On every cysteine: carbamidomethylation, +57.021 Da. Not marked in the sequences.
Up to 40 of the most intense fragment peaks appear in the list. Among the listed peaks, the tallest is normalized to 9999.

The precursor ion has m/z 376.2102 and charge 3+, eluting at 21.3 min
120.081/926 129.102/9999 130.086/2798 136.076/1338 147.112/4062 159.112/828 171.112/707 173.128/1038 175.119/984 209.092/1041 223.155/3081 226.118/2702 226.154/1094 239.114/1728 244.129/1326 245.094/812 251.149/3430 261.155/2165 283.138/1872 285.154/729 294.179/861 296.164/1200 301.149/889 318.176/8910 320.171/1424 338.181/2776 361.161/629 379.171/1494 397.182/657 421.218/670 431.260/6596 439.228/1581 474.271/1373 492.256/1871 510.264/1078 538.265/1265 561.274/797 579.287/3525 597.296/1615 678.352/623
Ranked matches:
1. SLHTASVIGNK, very strong, 99%
Modifications: none | Formula: C48H83N15O16 | Calculated mass: 1125.6142 Da | Cleavages seen: 8 of 10 | Measured neutral mass: 1125.609 Da | Order not fixed by the main ion series: S1-H3
Fragment matches:
129.102 → y1-H2O
130.086 → y1-NH3
147.112 → y1
171.112 → int. IG
173.128 → a2
223.155 → int. LH-CO
239.114 → int. HT
244.129 → y2-NH3
251.149 → int. LH
261.155 → y2
285.154 → int. IGN
301.149 → y3-NH3
318.176 → y3
320.171 → b3-H2O
338.181 → b3
397.182 → int. HTAS
421.218 → b4-H2O
431.260 → y4
439.228 → b4
492.256 → b5-H2O
510.264 → b5
579.287 → b6-H2O
597.296 → b6
678.352 → b7-H2O

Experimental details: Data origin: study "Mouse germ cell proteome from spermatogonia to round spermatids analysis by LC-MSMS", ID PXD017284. Sample species: Mus musculus. The sample: material: male germ cells; fraction: fraction 4. Cleavage enzyme: trypsin. Note that the data were acquired on Q Exactive HF with HCD fragmentation.